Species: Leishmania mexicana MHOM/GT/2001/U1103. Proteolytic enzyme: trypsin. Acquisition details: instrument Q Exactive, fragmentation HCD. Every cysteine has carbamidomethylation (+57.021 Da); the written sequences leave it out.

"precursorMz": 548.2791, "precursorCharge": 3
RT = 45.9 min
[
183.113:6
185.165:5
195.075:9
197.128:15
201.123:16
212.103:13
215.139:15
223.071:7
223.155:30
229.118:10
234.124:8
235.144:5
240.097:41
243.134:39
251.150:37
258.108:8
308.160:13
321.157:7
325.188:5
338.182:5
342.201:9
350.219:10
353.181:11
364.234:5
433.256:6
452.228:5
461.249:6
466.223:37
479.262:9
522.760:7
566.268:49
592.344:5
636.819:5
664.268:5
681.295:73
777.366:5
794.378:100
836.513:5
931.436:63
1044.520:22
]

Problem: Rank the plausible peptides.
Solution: EQLEVLHIDNNYR (very strong)

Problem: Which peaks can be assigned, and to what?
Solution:
y6+: 794.378
y5+: 681.295
y7+: 931.436
y4+: 566.268
b2-H2O+: 240.097
int(LE): 243.134
int(LH): 251.150
y7++: 466.223
int(LH-CO): 223.155
y8+: 1044.520
int(EV-CO): 201.123
int(LE-CO): 215.139
b3-H2O+: 353.181
int(VLH): 350.219
int(EV): 229.118
int(EVLH): 479.262
int(LEV): 342.201
b2+: 258.108
y8++: 522.760
y2-NH3+: 321.157
y5-NH3+: 664.268
y2+: 338.182
int(LHI): 364.234
y10++: 636.819
y3+: 452.228